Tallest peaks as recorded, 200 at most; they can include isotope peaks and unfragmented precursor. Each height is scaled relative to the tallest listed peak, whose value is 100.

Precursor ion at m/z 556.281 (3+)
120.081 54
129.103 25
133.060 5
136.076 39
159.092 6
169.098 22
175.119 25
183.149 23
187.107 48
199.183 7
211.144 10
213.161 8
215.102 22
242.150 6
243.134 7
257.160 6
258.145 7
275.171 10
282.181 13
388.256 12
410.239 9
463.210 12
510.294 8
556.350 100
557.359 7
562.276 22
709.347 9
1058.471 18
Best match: DVAPLLDAYFVQC(cam)R
Reliability: 90%
Next best: none
Theoretical neutral mass: 1665.8185 Da
Matched intensity: 62%
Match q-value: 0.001
Protein match: Kinesin (MXAN_3009, Q1D805)
Protein's organism: Myxococcus xanthus
Precursor neutral mass: 1665.821 Da
Stretches of unproven order: D1-V2, A3-L6, D7-Y9, Q12-C13
Peak assignments:
m/z 175.119: y1
m/z 463.210: y3
m/z 562.276: y4
m/z 709.347: y5
m/z 1058.471: y8
m/z 215.102: b2
m/z 187.107: a2
m/z 258.145: a3
m/z 169.098: int. AP
m/z 183.149: int. PL-CO
m/z 211.144: int. PL
m/z 282.181: int. APL
m/z 510.294: int. PLLDA
m/z 120.081: F immonium
m/z 136.076: Y immonium

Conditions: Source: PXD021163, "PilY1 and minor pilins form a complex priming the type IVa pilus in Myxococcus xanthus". Material from Myxococcus xanthus DK 1622 was analysed. Recorded for this sample: strain: DK1622 derivative. Protein cleavage by trypsin. Instrument: Q Exactive.